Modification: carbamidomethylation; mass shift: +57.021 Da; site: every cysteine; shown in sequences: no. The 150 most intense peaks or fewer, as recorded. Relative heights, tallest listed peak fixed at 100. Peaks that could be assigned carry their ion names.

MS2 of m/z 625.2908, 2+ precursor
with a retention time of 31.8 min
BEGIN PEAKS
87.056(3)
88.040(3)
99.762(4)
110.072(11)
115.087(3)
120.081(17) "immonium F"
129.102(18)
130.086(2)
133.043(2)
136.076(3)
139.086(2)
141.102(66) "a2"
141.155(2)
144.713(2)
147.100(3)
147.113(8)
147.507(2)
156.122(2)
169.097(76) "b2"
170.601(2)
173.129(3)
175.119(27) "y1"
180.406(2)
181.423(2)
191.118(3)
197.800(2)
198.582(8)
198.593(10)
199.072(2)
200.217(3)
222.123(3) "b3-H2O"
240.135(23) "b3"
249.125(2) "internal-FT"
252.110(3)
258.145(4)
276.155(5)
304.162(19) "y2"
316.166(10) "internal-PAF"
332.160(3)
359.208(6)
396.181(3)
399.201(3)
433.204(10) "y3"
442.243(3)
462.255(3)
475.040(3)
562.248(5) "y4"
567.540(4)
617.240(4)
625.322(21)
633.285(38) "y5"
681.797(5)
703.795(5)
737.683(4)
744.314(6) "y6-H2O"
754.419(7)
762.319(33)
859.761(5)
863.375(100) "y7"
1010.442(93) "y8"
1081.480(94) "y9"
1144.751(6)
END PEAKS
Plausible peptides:
1. APAFTEAEEER - 99%
Modified residues: none; Formula: C53H80N14O21; Theoretical neutral mass: 1248.5622 Da; Error: +3.8 ppm; Bonds covered: 8 of 10; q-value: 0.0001; Protein match: Putative p30 dbc protein (G4VSY1); Order taken from the database: A1-P2, T5-E6

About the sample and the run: The sample was sourced from Schistosoma mansoni. Recorded for this sample: material: esophageal fragment; time: adult, 45 days after mouse infection. Proteolysis: trypsin.